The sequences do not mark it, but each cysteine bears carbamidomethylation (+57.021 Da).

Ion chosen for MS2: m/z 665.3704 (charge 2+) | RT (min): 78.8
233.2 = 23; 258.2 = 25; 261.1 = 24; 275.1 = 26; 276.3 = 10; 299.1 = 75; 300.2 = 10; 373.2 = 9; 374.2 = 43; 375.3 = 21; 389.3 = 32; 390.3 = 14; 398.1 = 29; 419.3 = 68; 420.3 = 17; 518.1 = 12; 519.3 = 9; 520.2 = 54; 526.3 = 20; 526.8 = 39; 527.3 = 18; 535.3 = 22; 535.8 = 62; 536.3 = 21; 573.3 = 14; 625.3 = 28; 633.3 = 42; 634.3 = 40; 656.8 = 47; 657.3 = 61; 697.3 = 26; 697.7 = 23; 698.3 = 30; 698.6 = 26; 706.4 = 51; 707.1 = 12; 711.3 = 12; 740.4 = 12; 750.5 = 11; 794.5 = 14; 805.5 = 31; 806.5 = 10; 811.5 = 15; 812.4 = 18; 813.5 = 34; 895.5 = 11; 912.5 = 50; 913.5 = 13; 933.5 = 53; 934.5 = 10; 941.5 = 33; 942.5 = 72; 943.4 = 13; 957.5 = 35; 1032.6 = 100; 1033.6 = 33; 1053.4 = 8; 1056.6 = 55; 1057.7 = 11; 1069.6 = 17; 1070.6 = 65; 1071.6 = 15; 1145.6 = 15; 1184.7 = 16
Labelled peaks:
374.2 → y3
633.3 → b5
941.5 → y8
389.3 → b3
275.1 → y2
697.3 → y6
258.2 → y2-NH3
261.1 → b2
233.2 → a2
535.3 → y9++
812.4 → y7
1069.6 → y9
794.5 → y7-H2O
518.1 → b4
Candidate sequences:
1. FIQEDPLLVQK (99%)
Calculated mass: 1328.7340 Da; Precursor mass error: -5.8 ppm; Protein match: ABC transporter domain-containing protein (AB1Y20_005507, A0AB34J6F6); Protein positions: 483-493; Species: Prymnesium parvum; Neutral mass: 1328.726 Da; Residues whose order the peaks leave open: F1-I2, P6-L8, Q10-K11

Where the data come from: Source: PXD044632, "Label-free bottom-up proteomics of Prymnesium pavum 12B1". Organism of origin: Prymnesium parvum. Sample conditions: strain: 12B1; material: lyophilized cell pellet; extract: tryptic peptides (urea/SDS lysate). enzyme=trypsin. MS instrument: Orbitrap Fusion | fragmentation: CID. Expect fragment mass errors of up to 0.5 m/z.